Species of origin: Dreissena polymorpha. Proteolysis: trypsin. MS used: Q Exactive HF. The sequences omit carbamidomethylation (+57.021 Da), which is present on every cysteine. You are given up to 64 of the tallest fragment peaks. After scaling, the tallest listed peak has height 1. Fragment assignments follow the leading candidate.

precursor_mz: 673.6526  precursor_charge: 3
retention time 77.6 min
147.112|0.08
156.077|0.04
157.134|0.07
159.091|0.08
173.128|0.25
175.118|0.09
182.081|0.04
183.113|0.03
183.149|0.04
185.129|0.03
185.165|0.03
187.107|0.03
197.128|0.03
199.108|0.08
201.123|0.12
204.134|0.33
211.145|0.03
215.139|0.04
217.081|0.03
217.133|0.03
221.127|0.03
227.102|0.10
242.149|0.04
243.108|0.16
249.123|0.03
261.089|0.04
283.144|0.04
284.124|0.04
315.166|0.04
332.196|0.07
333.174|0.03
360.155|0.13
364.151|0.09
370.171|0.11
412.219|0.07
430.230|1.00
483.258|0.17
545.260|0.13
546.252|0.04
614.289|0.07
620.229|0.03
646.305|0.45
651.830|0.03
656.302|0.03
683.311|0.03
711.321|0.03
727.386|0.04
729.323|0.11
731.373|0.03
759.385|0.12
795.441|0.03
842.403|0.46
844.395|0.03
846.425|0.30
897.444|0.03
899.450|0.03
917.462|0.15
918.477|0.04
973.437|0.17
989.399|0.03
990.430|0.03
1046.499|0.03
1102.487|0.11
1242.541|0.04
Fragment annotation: 147.112 (y1), 204.134 (y2), 333.174 (y3), 430.230 (y4), 545.260 (y5), 646.305 (y6), 759.385 (y7), 846.425 (y8), 917.462 (y9), 1046.499 (y10), 211.145 (b2), 483.258 (b5), 727.386 (b7), 842.403 (b8), 973.437 (b9), 1102.487 (b10), 187.107 (y2-17), 315.166 (y3-18), 412.219 (y4-18), 899.450 (y9-18), 711.321 (y13-18^2), 1242.541 (b12-18), 183.149 (a2), 173.128 (int SI-28), 183.113 (int SI-18), 197.128 (int IT-18), 199.108 (int PE-28), 201.123 (int SI), 215.139 (int IT), 217.081 (int TD), 227.102 (int PE), 261.089 (int ME), 284.124 (int PEG), 360.155 (int PFD), 370.171 (int PGTN), 614.289 (int PGTNPF)
Candidates, best first:
1. IPGTNPFDMEASITDPEGK, near certain, 99%
Mods: none
Elemental formula: C87H135N21O32S
Precursor mass error: +2.8 ppm
Explained intensity: 79%
Bonds covered: 14 of 18
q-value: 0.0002
Neutral mass: 2017.936 Da